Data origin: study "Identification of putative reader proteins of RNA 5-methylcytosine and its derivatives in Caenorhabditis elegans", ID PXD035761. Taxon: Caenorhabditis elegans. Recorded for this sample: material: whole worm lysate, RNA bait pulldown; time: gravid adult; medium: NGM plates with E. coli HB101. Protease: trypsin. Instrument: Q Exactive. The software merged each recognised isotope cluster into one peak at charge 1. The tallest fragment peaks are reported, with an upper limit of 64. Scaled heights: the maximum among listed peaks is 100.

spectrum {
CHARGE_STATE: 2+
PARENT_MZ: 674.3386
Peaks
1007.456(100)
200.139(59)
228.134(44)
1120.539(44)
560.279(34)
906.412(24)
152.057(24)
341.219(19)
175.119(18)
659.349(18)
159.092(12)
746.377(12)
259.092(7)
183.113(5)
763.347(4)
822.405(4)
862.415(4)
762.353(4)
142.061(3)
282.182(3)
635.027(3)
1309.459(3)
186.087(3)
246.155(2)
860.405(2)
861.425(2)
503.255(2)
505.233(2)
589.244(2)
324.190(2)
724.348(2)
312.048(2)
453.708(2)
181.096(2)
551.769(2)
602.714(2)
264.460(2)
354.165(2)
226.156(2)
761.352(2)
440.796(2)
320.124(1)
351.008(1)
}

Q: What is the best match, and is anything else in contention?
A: NLITC(+57.02)AGLQSDR
Confidence: 99%

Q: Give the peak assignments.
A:
y1: 175.12
a2: 200.14
b2: 228.13
b3-NH3: 324.19
b3: 341.22
y8++: 453.71
y4: 505.23
y10-H2O++: 551.77
y7: 746.38
y8: 906.41
y9: 1007.46
y10: 1120.54

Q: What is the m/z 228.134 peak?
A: The signal at m/z 228.134 is annotated b2: the first 2 residues (NL), charge 1+.

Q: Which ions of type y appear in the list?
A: y1, y4, y7, y8, y9 and y10.